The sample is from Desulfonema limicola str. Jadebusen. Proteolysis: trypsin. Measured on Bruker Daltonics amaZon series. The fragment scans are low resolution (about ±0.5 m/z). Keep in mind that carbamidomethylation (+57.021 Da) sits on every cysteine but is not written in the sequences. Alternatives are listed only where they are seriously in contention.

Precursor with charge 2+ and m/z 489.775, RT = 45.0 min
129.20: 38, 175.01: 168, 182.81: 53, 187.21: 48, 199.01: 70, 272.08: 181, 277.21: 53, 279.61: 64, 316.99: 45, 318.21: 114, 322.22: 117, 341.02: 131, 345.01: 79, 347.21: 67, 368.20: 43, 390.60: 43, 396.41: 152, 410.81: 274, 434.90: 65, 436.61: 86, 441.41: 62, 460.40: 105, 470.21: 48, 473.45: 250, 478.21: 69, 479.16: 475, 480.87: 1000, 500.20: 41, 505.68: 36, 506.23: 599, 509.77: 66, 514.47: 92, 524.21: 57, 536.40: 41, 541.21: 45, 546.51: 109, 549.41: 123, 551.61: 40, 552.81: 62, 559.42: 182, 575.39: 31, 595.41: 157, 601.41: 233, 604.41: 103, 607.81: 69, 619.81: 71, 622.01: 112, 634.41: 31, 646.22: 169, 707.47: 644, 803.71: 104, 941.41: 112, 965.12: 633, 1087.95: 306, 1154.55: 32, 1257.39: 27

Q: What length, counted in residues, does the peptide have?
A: Length: 10 residues.

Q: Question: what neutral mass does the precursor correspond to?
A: The value is 977.535 Da, the product of (m/z − 1.00728) and 2.

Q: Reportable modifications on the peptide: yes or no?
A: No, nothing to report.

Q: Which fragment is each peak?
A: 175.01 -> y1, 345.01 -> y3, 473.45 -> y5, 707.47 -> y7, 410.81 -> y8^2, 272.08 -> b3, 506.23 -> b5, 634.41 -> b7, 559.42 -> b6-H2O, 478.21 -> a5, 480.87 -> precursor-H2O^2

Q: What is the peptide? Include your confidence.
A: TGIYAAGAVR
Estimated confidence: fairly confident

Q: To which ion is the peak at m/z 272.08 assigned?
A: The identity of the m/z 272.08 peak is b3: the first 3 residues (TGI), charge 1+.

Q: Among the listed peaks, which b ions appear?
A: b3, b5 and b7.